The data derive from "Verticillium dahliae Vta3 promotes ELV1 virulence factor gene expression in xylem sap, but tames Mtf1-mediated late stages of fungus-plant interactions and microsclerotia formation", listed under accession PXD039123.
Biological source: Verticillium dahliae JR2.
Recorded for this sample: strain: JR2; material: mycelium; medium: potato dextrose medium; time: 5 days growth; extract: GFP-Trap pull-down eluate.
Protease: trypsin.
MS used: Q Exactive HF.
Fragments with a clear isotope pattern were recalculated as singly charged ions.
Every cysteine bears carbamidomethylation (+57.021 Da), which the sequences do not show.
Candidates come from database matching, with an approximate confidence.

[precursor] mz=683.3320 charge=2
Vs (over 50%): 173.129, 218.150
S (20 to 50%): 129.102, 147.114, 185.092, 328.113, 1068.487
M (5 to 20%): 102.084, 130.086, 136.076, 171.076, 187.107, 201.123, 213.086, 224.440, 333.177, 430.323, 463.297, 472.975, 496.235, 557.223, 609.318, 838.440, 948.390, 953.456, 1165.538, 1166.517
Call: SLPDDTQIYDAK (very strong)
PTMs: none | Molecular formula: C59H92N14O23 | Matched intensity: 85% | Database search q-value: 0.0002
Peaks accounted for:
ion	m/z
a2	173.13
y2	218.15
y1-H2O	129.10
y1	147.11
y9	1068.49
int. PD-CO	185.09
int. PDD	328.11
b2	201.12
y4	496.24
imm Y	136.08
y8	953.46
y7	838.44
int. PD	213.09
y10	1165.54
y1-NH3	130.09
y3	333.18
y5	609.32
int. PDDTQ	557.22